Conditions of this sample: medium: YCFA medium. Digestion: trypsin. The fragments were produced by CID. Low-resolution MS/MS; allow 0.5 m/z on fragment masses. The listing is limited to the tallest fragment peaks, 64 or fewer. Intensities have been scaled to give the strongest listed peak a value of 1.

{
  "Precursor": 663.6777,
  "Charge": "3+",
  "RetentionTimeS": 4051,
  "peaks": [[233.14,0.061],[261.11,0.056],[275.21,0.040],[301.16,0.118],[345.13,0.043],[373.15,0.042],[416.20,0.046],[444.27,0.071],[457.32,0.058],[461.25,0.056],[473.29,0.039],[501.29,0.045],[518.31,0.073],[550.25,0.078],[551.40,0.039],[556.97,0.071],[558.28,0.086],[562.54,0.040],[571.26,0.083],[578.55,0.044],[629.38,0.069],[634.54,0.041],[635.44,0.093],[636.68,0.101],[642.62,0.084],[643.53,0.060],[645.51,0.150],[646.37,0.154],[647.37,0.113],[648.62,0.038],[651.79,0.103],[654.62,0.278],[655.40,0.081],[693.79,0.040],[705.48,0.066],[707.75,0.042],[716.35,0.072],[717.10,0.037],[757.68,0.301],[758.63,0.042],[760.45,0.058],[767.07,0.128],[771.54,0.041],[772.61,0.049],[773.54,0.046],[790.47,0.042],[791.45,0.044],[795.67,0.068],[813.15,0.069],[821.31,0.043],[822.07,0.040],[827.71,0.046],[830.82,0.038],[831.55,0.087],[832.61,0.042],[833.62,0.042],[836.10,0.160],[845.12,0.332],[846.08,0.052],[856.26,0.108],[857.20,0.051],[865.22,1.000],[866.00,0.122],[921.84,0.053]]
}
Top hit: FLSQPFHVAEQFTGVPGK (99%)
PTMs: none
Molecular formula: C94H137N23O25
Monoisotopic mass: 1988.0156 Da
Intensity explained: 43%
Backbone bonds with an ion: 7 of 17
From protein: ATP synthase subunit beta (atpD, A0A1M6DXH1)
Organism: Butyrivibrio fibrisolvens
Residues the ladder does not order: F1-L2, S3-Q4, P5-F6, H7-Q11, G14-V15, P16-K18
What each peak is:
- 865.22: y16++
- 845.12: b15++
- 757.68: y14++
- 836.10: b15-H2O++
- 767.07: b13++
- 301.16: y3
- 635.44: y12++
- 558.28: y6
- 642.62: b11++
- 705.48: y7
- 233.14: a2
- 457.32: y5
- 261.11: b2